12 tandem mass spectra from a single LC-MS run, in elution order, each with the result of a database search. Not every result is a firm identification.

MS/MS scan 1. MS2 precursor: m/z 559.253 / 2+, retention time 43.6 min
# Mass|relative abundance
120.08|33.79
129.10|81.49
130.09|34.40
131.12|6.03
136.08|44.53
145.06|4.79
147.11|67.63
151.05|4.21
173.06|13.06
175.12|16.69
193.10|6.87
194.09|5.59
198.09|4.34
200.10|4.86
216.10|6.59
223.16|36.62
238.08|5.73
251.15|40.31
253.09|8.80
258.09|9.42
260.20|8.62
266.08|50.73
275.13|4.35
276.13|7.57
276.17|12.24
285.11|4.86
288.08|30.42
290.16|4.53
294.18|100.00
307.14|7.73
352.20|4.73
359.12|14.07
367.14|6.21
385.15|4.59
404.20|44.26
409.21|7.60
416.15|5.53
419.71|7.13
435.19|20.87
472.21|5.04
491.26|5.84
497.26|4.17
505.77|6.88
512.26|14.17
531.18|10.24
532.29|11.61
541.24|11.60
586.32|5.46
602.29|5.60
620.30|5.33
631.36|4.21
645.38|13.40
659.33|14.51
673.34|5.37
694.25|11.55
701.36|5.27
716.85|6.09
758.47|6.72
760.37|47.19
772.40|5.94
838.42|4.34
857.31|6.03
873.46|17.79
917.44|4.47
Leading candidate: YDHDYYLK with an M+1 precursor, 99%
Chemical formula: C53H69N11O16
Taxon: Bombyx mori
Fragment matches:
y1: 147.11
y2: 260.20
y4: 586.32
y5: 701.36
y6: 838.42
y6 2+: 419.71
b3: 416.15
b4: 531.18
b5: 694.25
b6: 857.31
y1-H2O: 129.10
y1-NH3: 130.09
imm Y: 136.08

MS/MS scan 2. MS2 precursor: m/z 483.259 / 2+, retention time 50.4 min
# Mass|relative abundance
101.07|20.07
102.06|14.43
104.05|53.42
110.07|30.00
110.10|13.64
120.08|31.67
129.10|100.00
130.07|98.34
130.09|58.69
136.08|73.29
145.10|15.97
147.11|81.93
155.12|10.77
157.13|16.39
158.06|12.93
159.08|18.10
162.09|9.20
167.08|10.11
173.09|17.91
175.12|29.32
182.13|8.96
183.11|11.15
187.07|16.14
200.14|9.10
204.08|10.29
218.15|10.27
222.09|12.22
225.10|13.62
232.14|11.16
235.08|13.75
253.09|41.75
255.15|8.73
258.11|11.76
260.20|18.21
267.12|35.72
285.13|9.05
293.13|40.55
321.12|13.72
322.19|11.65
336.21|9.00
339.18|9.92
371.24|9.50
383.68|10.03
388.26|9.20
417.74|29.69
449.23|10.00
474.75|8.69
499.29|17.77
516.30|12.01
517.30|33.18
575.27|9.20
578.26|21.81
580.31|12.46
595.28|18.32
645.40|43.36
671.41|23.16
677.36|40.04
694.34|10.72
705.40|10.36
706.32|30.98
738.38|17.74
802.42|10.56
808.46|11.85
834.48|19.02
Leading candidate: [Delta:H(2)C(2)]-MYKEQIK, 70%; else something else, 30%
Fragment matches:
y1: 147.11
y2: 260.20
y3: 388.26
y4: 517.30
y5: 645.40
y6: 808.46
b1: 158.06
b2: 321.12
b3: 449.23
b4: 578.26
b5: 706.32
y1-H2O: 129.10
y1-NH3: 130.09
y4-H2O: 499.29
a1: 130.07
a2: 293.13
p-NH3 2+: 474.75
internal EQ: 258.11
imm Q: 101.07
imm E: 102.06
imm M: 104.05
imm Y: 136.08

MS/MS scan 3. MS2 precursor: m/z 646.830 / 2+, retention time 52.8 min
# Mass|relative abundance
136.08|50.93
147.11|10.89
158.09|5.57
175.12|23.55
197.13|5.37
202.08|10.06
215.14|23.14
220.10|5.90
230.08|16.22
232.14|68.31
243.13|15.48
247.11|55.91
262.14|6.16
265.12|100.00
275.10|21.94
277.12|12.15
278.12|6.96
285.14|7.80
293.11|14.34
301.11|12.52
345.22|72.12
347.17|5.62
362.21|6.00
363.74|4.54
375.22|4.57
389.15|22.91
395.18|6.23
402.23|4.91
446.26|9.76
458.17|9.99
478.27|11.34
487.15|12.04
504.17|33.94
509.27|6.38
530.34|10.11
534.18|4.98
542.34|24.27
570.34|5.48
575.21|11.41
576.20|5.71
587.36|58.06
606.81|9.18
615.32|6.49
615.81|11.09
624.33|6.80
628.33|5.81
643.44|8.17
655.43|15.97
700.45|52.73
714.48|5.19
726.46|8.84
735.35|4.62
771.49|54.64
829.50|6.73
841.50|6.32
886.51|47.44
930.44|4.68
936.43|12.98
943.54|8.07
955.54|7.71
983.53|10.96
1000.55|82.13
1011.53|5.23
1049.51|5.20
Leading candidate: EYNDALK[Glutaryl]LGR, 90%
Chemical formula: C56H89N15O20
Taxon: Bombyx mori
Fragment matches:
y1: 175.12
y2: 232.14
y3: 345.22
y4: 587.36
y5: 700.45
y6: 771.49
y7: 886.51
y8: 1000.55
b2: 293.11
y1-NH3: 158.09
y8-NH3: 983.53
b2-H2O: 275.10
b3-H2O: 389.15
b4-H2O: 504.17
b5-H2O: 575.21
b5-NH3: 576.20
b7-H2O: 930.44
a2: 265.12
internal ND-CO: 202.08
internal ND: 230.08
internal YN: 278.12
internal NDA: 301.11
imm Y: 136.08

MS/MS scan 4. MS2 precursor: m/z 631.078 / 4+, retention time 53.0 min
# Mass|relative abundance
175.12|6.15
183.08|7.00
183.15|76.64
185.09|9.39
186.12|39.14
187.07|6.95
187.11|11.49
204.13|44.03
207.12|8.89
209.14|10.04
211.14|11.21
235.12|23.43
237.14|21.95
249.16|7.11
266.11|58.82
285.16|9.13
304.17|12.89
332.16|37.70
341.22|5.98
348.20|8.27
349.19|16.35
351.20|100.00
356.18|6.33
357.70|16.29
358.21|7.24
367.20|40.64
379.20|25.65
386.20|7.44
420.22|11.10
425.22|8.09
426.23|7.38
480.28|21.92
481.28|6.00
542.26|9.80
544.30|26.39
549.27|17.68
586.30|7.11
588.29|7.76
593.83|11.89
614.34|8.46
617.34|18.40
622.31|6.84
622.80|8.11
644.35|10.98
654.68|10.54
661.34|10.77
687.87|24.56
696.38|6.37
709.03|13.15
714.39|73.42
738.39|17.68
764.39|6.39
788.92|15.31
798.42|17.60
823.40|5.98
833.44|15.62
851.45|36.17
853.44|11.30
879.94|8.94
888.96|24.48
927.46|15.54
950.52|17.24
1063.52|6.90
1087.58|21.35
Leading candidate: EGPIYK[Carbamidomethyl]AETTSTVHVHPHLYGK, 90%
Chemical formula: C114H173N31O34
Fragment matches:
y2: 204.13
y3: 367.20
y4: 480.28
y5: 617.34
y6: 714.39
y6 2+: 357.70
y7: 851.45
y7 2+: 426.23
y8: 950.52
y9: 1087.58
y9 2+: 544.30
y10 2+: 593.83
y11 2+: 644.35
y12 2+: 687.87
y13 2+: 738.39
y14 2+: 788.92
y15 2+: 853.44
y16 2+: 888.96
y17 3+: 654.68
y18 3+: 709.03
b2: 187.07
y2-H2O: 186.12
y2-NH3: 187.11
y6-NH3 2+: 349.19
y16-H2O 2+: 879.94
b3-H2O: 266.11
b4-H2O: 379.20
b5-H2O: 542.26
b7-H2O: 798.42
b8-H2O: 927.46
internal PI-CO: 183.15
internal HP-CO: 207.12
internal VH-CO: 209.14
internal PI: 211.14
internal HP: 235.12
internal VH: 237.14
internal PHL: 348.20
internal K[Carbamidomethyl]AE: 386.20
internal YK[Carbamidomethyl]A: 420.22
internal STVH: 425.22
internal YK[Carbamidomethyl]AE: 549.27

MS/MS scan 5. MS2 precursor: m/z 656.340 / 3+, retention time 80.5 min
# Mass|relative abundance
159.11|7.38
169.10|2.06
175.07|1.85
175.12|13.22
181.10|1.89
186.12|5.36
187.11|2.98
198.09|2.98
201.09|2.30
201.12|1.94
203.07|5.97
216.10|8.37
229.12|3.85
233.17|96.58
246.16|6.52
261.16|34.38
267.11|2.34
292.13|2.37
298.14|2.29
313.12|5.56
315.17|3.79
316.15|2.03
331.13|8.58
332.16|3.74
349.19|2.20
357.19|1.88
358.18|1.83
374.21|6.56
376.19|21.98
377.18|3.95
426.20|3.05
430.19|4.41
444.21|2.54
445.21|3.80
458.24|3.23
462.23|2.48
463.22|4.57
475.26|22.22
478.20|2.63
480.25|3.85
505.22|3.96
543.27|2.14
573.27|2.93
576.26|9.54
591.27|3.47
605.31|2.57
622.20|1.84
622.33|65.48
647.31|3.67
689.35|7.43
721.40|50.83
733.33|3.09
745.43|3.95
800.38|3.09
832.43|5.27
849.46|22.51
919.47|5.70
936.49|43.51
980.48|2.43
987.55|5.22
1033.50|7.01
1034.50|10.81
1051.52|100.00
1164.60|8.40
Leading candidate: SVYK[Carbamidomethyl]PILEYQLAEDGGK, 70%; else something else, 30%
Fragment matches:
y3: 261.16
y4: 376.19
y5: 505.22
y6: 576.26
y7: 689.35
y9: 980.48
b2: 187.11
b6: 745.43
b8: 987.55
y2-H2O: 186.12
y4-H2O: 358.18
y8-NH3: 800.38
b2-H2O: 169.10
b3-H2O: 332.16
a2: 159.11

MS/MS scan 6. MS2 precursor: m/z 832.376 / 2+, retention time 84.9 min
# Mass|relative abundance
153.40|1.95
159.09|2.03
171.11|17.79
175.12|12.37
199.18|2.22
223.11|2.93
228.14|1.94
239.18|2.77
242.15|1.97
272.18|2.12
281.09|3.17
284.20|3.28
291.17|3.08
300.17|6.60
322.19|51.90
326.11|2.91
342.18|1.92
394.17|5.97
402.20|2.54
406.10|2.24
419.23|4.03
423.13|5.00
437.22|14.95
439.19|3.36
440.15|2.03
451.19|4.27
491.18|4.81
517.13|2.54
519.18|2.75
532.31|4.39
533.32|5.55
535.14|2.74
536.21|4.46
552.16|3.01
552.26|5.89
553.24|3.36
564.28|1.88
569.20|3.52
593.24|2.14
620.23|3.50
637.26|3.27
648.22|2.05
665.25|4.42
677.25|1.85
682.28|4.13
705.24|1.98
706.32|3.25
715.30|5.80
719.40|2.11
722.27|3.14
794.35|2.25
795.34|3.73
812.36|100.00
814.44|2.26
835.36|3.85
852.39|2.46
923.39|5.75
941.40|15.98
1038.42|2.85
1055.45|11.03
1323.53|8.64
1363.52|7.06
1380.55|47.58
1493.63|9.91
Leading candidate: GLLGD[Dehydrated]GNNEPYDDFR, 85%; else something else, 15%
Chemical formula: C72H102N20O26
Fragment matches:
y1: 175.12
y2: 322.19
y3: 437.22
y5: 715.30
y6: 812.36
y7: 941.40
y8: 1055.45
y11: 1323.53
y12: 1380.55
y13: 1493.63
b2: 171.11
b3: 284.20
b9: 852.39
y6-H2O: 794.35
y6-NH3: 795.34
y7-H2O: 923.39
y8-NH3: 1038.42
y12-NH3: 1363.52
b8-NH3: 706.32
b9-NH3: 835.36
internal GD[Dehydrated]GN: 326.11

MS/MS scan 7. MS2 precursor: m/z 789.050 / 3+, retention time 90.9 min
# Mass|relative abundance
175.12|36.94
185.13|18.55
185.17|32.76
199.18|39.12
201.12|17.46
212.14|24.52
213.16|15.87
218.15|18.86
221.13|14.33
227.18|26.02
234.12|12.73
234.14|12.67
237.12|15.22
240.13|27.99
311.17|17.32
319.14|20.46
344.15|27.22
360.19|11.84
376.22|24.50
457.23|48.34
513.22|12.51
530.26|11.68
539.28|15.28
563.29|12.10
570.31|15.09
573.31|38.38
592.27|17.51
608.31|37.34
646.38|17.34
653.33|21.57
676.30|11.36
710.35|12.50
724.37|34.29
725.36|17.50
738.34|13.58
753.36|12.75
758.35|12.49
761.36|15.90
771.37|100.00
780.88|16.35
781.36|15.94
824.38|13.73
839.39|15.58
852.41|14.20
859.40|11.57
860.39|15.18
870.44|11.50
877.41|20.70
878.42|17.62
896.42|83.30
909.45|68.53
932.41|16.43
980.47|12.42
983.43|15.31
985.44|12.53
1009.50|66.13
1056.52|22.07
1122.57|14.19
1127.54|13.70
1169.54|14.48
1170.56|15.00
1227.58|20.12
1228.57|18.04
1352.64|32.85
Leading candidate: IVM[Oxidation]TSSNAGLFGNFGQANYSAAK with an M+1 precursor, 99%
Chemical formula: C103H158N28O34S
Taxon: Bombyx mori
Fragment matches:
y2: 218.15
y4: 376.22
y5: 539.28
y6: 653.33
y7: 724.37
y8: 852.41
y9: 909.45
y10: 1056.52
y11: 1170.56
y12: 1227.58
b2: 213.16
b3: 360.19
b9: 877.41
y2-NH3: 201.12
b5-H2O: 530.26
b9-H2O: 859.40
b9-NH3: 860.39
a2: 185.17
internal FGN: 319.14

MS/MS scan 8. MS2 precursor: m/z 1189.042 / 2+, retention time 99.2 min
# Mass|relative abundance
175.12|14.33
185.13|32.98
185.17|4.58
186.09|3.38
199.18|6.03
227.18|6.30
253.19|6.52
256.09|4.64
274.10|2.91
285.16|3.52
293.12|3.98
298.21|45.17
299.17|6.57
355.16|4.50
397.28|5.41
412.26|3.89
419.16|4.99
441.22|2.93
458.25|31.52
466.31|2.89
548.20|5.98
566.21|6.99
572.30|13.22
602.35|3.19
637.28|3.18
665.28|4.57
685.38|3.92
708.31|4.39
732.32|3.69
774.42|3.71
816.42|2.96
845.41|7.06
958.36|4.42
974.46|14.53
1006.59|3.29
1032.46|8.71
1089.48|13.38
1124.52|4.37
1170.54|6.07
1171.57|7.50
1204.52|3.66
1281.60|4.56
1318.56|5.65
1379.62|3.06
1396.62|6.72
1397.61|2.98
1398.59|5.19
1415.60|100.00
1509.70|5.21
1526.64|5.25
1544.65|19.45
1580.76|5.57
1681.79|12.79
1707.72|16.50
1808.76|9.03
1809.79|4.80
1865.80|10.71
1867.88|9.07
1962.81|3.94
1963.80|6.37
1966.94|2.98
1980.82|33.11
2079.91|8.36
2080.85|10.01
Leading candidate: ALIVN[Deamidated]GTYEPNDDEC[Carbamidomethyl]LNPWR, 90%
Chemical formula: C103H153N27O36S
Taxon: Bombyx mori
Fragment matches:
y1: 175.12
y3: 458.25
y4: 572.30
y5: 685.38
y6: 845.41
y7: 974.46
y8: 1089.48
y9: 1204.52
y10: 1318.56
y11: 1415.60
y11 2+: 708.31
y12: 1544.65
y13: 1707.72
y14: 1808.76
y15: 1865.80
y16: 1980.82
y17: 2079.91
b2: 185.13
b3: 298.21
b4: 397.28
y3-NH3: 441.22
y11-H2O: 1397.61
y11-NH3: 1398.59
y12-H2O: 1526.64
y16-H2O: 1962.81
y16-NH3: 1963.80
b8-NH3: 816.42
internal LI-CO: 199.18
internal LI: 227.18
internal N[Deamidated]GT-H2O: 256.09
internal N[Deamidated]GT: 274.10
internal YE: 293.12

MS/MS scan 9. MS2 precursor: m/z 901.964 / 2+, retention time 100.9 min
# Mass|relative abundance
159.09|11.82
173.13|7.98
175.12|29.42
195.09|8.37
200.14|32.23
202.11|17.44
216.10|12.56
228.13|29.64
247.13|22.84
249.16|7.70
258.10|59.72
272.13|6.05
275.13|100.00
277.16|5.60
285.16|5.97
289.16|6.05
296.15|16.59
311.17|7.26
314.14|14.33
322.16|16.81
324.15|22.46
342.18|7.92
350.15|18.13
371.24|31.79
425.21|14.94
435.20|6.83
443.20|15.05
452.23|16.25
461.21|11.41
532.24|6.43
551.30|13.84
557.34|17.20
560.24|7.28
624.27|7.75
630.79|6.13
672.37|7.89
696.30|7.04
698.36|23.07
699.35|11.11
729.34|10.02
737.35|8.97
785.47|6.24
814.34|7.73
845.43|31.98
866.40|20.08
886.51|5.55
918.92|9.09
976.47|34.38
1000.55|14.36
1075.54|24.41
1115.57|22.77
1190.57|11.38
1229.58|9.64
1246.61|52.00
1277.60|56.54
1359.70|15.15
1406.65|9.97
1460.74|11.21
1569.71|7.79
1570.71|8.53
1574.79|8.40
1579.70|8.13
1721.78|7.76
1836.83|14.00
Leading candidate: NLNTIMDNTLDSVPVR with an M+1 precursor, 99%
Chemical formula: C75H128N22O27S
Fragment matches:
y1: 175.12
y3: 371.24
y5: 557.34
y6: 672.37
y8: 886.51
y9: 1000.55
y10: 1115.57
y11: 1246.61
y12: 1359.70
y13: 1460.74
y14: 1574.79
b2: 228.13
b3: 342.18
y11-NH3: 1229.58
b4-H2O: 425.21
a2: 200.14
internal TIMD: 461.21

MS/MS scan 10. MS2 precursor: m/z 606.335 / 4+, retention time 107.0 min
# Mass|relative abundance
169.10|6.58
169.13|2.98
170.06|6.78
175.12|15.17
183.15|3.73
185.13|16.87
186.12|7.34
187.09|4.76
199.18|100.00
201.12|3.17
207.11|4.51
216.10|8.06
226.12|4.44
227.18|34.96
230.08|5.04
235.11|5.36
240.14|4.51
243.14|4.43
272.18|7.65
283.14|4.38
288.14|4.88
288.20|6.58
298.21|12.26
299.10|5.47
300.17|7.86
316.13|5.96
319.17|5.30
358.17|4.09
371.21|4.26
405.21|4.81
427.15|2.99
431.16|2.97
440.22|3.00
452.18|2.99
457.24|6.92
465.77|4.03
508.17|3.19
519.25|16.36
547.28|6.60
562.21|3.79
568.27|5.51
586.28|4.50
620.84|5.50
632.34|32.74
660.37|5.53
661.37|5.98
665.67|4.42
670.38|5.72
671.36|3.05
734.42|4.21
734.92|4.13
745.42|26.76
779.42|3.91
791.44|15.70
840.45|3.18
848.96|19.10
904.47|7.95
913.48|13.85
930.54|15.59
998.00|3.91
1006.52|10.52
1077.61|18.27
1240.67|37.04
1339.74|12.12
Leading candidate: LIALWENNKVYFK[Carboxymethyl]ILNTER, 45%; else LIALWENNK[Carboxymethyl]VYFKILNTER, 30%; else something else, 25%
Same sequence; the site is what is uncertain.
Fragment matches under the best match:
y1: 175.12
y3: 405.21
y4: 519.25
y5: 632.34
y6: 745.42
y11 2+: 734.92
y13 2+: 848.96
y14 2+: 913.48
y15 2+: 1006.52
b2: 227.18
b3: 298.21
y14-H2O 2+: 904.47
y15-NH3 2+: 998.00
a2: 199.18
internal IA: 185.13
internal NK: 243.14
internal LW-CO: 272.18
internal LW: 300.17
internal ALW: 371.21

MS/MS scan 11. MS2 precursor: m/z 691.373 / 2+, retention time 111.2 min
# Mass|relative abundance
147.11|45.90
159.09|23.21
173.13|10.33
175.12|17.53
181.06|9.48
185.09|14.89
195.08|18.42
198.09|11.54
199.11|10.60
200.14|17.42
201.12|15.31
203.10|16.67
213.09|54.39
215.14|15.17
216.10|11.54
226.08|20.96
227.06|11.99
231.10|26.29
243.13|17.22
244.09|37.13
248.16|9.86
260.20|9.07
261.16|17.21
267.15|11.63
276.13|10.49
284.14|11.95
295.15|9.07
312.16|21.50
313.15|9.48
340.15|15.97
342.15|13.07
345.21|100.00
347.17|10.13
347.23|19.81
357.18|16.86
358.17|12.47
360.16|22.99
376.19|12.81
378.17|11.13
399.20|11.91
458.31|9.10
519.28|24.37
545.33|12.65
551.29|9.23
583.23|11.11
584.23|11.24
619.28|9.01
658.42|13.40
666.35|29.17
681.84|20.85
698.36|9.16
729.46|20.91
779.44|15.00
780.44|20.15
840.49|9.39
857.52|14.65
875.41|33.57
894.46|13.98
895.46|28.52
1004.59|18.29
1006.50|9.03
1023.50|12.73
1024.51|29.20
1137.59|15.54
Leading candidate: [Acetyl]-TSFFQALSIPTK, 85%; else something else, 15%
Chemical formula: C65H100N14O19
Fragment matches:
y1: 147.11
y2: 248.16
y3: 345.21
y4: 458.31
y5: 545.33
y6: 658.42
y7: 729.46
y8: 857.52
y9: 1004.59
b2: 231.10
b3: 378.17
y8-NH3: 840.49
b2-H2O: 213.09
b3-H2O: 360.16
a2: 203.10
internal FQA: 347.17

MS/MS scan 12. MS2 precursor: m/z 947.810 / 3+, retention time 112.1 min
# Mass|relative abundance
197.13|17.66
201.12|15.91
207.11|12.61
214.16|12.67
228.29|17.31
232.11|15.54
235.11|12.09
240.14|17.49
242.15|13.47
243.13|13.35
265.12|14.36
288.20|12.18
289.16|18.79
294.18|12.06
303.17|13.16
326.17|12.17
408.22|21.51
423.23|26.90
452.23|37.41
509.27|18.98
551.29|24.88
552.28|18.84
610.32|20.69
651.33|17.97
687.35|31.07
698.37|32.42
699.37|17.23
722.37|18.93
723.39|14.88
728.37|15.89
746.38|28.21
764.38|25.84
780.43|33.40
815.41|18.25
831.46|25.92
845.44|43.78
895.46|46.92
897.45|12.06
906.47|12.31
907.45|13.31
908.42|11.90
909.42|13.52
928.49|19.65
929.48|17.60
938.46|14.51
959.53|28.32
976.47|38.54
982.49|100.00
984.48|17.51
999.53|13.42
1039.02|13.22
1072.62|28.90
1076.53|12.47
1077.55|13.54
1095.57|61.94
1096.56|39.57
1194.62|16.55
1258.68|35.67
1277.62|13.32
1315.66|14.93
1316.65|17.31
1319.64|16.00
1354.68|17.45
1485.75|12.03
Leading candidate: EKELYTPPLDEVAC[Carbamidomethyl]VLSN[Deamidated]GLTTNFK with an M+2 precursor, 90%
Chemical formula: C126H199N29O43S
Taxon: Bombyx mori
Fragment matches:
y2: 294.18
y3: 408.22
y4: 509.27
y5: 610.32
y7: 780.43
y8: 895.46
y9: 982.49
y10: 1095.57
y11: 1194.62
y12: 1354.68
b6: 764.38
b11: 1315.66
b13: 1485.75
b16 2+: 929.48
y10-H2O: 1077.55
b2-H2O: 240.14
b6-H2O: 746.38
internal PLD: 326.17
internal PPLD: 423.23

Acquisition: Sample from Bombyx mori. Conditions of this sample: material: whole animal; time: egg, freshly laid (white); stage: egg. The protease here was trypsin. Instrument: Orbitrap Exploris 480; fragmentation: HCD.